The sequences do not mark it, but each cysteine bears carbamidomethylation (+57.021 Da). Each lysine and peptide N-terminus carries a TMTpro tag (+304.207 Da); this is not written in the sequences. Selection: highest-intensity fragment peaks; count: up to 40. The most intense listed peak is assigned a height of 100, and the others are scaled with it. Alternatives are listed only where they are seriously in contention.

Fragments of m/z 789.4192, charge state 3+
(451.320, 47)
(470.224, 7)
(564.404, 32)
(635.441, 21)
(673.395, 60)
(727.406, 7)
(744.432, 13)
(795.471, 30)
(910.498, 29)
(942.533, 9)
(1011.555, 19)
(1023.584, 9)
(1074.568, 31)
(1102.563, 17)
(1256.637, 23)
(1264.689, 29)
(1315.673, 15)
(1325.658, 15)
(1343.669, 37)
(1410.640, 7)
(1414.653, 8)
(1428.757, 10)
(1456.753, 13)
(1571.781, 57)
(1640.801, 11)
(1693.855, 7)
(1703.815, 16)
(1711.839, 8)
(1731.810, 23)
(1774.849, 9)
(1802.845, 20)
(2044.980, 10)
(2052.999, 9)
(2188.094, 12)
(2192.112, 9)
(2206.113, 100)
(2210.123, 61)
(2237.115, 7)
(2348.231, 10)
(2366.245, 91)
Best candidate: RPDAPTCPGSLDCALK
Reliability: 99%
Precursor mass error: -0.9 ppm; Share of listed intensity explained: 71%; Bond coverage: 11 of 15; Protein match: Neural proliferation differentiation and control protein 1 (Npdc1, F7EWX9); Neutral mass: 2365.236 Da; Stretches of unproven order: R1-D3, P5-T6, P8-G9
Ion assignments: 451.320 = y1; 470.224 = int. PGSLD; 564.404 = y2; 635.441 = y3; 673.395 = b3; 727.406 = b4-NH3; 744.432 = b4; 795.471 = y4; 910.498 = y5; 942.533 = b6; 1023.584 = y6; 1074.568 = a7; 1102.563 = b7; 1256.637 = b9; 1264.689 = y9; 1315.673 = a10; 1325.658 = b10-H2O; 1343.669 = b10; 1428.757 = a11; 1456.753 = b11; 1571.781 = b12; 1693.855 = y13; 1703.815 = a13; 1731.810 = b13; 1774.849 = a14; 1802.845 = b14; 2366.245 = p

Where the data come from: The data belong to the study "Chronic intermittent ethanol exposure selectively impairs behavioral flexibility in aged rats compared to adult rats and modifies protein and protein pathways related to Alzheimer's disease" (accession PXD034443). Sampled organism(s): Rattus norvegicus. Conditions of this sample: material: hippocampus; time: aged (70 weeks old at start); tmt mix: ethanol gavage and water gavage rats; fraction: 1. The digestion used trypsin. Recorded on Q Exactive HF.